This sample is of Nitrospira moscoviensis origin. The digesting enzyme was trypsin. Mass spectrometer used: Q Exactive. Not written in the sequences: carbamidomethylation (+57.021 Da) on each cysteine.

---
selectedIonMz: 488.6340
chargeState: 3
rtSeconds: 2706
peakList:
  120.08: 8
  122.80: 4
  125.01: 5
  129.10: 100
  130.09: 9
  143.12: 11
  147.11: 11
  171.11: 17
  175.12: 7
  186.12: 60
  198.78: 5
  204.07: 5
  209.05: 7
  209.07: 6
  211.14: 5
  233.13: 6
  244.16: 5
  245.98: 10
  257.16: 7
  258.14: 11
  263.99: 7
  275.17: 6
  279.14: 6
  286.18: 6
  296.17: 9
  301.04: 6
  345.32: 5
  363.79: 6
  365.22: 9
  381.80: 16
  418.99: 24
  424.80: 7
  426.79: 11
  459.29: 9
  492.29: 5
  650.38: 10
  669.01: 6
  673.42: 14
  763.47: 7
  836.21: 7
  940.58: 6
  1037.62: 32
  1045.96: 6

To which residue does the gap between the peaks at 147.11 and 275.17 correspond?
The residue matching the gap of 128.06 is glutamine (Q), residue mass 128.06.

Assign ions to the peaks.
147.11: y1+ | 275.17: y2+ | 459.29: y4+ | 673.42: y6+ | 940.58: y9+ | 1037.62: y10+ | 171.11: b2+ | 129.10: y1-H2O+ | 130.09: y1-NH3+ | 257.16: y2-H2O+ | 258.14: y2-NH3+ | 143.12: a2+ | 286.18: internal TLA | 365.22: internal PGPI

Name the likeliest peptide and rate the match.
IGAGKPGPITLALQK
Match confidence: secure, 99%

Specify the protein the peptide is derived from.
Branched-chain-amino-acid aminotransferase (ilvE, A0A0K2GA12), residues 270 to 284.

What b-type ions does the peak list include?
b2.

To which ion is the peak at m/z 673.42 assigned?
m/z 673.42 is y6+: the last 6 residues (TLALQK), charge 1+.

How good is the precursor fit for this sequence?
m/z (calc) = 488.6363; error = -4.8 ppm.